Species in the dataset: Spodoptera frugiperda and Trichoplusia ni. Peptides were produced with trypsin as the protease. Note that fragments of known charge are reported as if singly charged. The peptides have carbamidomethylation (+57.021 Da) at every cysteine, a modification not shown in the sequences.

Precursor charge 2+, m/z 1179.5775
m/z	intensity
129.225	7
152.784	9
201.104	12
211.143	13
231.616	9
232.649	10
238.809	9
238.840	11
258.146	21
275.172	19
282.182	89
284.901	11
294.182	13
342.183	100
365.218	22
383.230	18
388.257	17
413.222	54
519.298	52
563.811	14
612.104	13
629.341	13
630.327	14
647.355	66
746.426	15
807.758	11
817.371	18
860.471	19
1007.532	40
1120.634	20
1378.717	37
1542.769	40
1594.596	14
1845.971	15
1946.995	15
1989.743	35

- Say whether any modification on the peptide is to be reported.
  No, none to report.

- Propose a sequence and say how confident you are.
  MPLATSTDYGNSLFNVQMLQK (prob. 0.99)

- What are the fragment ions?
  a2	201.104
int PL	211.143
y2-NH3	258.146
y2	275.172
int PLA	282.182
b3	342.183
int PLAT	383.230
y3	388.257
b4	413.222
y4	519.298
y5-NH3	630.327
y5	647.355
y6	746.426
b8	817.371
y7	860.471
y8	1007.532
y9	1120.634
y12	1378.717